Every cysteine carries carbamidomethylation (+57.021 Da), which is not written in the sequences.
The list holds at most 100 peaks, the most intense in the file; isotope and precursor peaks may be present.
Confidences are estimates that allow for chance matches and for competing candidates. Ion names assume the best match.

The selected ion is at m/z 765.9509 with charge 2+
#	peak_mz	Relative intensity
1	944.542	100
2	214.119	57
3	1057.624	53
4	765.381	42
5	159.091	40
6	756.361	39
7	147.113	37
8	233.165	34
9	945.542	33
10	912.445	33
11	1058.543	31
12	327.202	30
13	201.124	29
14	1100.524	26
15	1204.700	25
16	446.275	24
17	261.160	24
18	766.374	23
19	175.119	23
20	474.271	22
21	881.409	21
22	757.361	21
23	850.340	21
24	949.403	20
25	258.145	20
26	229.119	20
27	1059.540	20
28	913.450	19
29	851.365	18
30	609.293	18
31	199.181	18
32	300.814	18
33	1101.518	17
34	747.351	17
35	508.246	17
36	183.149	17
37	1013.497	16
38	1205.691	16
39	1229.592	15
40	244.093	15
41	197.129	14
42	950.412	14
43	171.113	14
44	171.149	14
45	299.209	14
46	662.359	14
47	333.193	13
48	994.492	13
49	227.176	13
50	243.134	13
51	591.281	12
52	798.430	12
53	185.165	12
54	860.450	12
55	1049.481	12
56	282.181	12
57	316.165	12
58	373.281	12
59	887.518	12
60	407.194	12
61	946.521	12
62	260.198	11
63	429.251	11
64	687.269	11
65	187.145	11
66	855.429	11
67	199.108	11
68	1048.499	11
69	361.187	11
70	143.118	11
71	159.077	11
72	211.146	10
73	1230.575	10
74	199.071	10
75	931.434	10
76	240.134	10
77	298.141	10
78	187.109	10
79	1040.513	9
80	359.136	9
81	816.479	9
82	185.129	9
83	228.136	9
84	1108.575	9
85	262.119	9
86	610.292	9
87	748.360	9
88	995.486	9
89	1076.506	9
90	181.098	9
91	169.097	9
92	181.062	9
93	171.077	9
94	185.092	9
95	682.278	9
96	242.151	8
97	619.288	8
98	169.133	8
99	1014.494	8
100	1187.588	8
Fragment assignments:
y_1 +K	147.113
y_2 +L	260.198
y_3 +L	373.281
y_7	816.479
y_8 +A	887.518
y_9 +G	944.542
y_10 +I	1057.624
y_11 +F	1204.700
b_3 +GGV	214.119
b_4 +L	327.202
b_5 +F	474.271
a_4	299.209
a_5	446.275
int(IGA)	242.151
y_9 M+1	945.542
Match: GGVLFIGANETVLLK - firm
PTMs: none | Calculated monoisotopic mass: 1529.8817 Da | Share of listed intensity explained: 26% | Bond coverage: 9 of 14 | Species: Rattus norvegicus | Precursor neutral mass: 1529.887 Da

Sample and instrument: Species: Rattus norvegicus. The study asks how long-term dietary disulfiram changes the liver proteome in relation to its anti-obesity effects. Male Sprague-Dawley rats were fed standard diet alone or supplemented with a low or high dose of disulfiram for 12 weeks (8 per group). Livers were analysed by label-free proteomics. Enzyme used for proteolysis: trypsin. Run on Q Exactive, fragmented with HCD.